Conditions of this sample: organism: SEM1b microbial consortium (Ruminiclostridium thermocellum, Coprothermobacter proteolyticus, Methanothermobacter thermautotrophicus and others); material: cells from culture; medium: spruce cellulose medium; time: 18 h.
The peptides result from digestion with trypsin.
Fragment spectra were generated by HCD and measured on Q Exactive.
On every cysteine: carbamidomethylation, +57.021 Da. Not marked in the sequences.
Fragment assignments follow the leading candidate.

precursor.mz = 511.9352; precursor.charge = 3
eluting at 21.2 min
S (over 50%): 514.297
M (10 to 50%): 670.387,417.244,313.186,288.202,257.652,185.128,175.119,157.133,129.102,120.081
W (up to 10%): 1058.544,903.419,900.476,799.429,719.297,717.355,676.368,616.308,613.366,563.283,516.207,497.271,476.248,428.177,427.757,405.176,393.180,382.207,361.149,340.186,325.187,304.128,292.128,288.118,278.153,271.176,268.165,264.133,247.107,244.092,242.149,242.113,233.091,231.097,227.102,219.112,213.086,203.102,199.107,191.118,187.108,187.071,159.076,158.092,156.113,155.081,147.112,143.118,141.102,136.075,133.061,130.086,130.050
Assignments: 175.12 y1, 288.20 y2, 417.24 y3, 514.30 y4, 257.65 y4(2+), 613.37 y5, 670.39 y6, 799.43 y7, 900.48 y8, 1058.54 y10, 185.13 b2, 313.19 b3, 476.25 b4, 563.28 b5, 158.09 y1-17, 271.18 y2-17, 497.27 y4-17, 616.31 b6-18, 717.36 b7-18, 903.42 b9-18, 157.13 a2, 159.08 SA internal, 187.07 EG internal, 199.11 PE-28 internal, 203.10 TE-28 internal, 213.09 TE-18 internal, 227.10 PE internal, 231.10 TE internal, 242.15 LQ internal, 264.13 QY-28 internal, 288.12 TEG internal, 292.13 QY internal, 340.19 PEL internal, 136.08 imm(Y)
Peptide call: ALQYSATEGVPELR
Chance of being right: 99%
Modifications: none; Precursor mass error: +0.2 ppm; Bond coverage: 12 of 13; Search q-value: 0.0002; Protein match: Aminotransferase, class I (COPRO5265_0556, B5Y814); Stretches of unproven order: A1-L2